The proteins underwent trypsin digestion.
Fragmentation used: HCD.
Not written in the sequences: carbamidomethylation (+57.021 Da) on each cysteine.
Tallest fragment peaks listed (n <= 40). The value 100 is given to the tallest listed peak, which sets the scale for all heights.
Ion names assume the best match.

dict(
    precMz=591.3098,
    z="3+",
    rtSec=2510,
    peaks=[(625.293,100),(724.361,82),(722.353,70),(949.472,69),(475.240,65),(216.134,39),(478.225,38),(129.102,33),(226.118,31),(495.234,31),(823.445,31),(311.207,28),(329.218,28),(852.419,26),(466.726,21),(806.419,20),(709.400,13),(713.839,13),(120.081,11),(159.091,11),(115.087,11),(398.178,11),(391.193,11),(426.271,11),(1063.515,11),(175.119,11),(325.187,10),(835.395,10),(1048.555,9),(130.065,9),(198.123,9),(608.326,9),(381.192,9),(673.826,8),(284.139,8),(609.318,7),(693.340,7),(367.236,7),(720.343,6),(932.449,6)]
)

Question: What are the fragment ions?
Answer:
120.081  Imm-F
159.091  Imm-W
175.119  y1
198.123  b2-H2O
216.134  b2
226.118  internal-PQ
284.139  internal-PW
311.207  b3-H2O
325.187  internal-PQV
329.218  b3
381.192  internal-PPW
391.193  y3
398.178  internal-PWN
426.271  b4
466.726  y8-NH3^2
475.240  y8^2
478.225  y4
495.234  internal-PPWN
625.293  y5
673.826  y11^2
709.400  b6
713.839  y12-NH3^2
720.343  internal-PPWNPQ
722.353  y12^2
724.361  y6
806.419  b7-NH3
823.445  b7
835.395  y7-NH3
852.419  y7
932.449  y8-NH3
949.472  y8
1048.555  b9
1063.515  y9

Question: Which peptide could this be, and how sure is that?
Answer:
* SKLPPWNPQVFSSER [near certain]

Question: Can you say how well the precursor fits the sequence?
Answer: +1.3 ppm, based on a calculated m/z of 591.3090.

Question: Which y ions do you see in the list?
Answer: y1, y3, y4, y5, y6, y7, y8, y9, y11 and y12.

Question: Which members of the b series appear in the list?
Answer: b2, b3, b4, b6, b7 and b9.